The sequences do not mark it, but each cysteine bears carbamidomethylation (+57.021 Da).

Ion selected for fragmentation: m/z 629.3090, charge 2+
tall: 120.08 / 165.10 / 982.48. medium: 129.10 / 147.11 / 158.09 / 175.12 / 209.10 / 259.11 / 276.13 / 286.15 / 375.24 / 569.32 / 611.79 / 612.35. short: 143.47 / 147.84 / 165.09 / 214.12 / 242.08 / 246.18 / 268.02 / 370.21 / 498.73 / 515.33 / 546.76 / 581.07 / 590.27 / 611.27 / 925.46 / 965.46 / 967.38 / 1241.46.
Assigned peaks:
175.12,y1 +R
375.24,y3 +TV
569.32,y5 +GH
925.46,y9
982.48,y10 +G
276.13,b2 +FQ
158.09,y1-NH3
965.46,y10-NH3
546.76,y11-H2O++
259.11,b2-NH3
120.08,F immonium
Ranked matches:
#1 FQGGNNAGHTVR (0.90)
Molecular formula: C52H80N20O17
Precursor mass error: +1.9 ppm
Intensity explained: 55%
Cleavages seen: 5 of 11
Residues the ladder does not order: F1-Q2, G4-A7, G8-H9, T10-V11

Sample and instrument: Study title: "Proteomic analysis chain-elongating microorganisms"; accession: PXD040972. Sample details: organism: Clostridium kluyveri-dominated enrichment culture; material: cell pellet; medium: mineral medium. enzyme=trypsin. Run on Q Exactive, fragmented with HCD.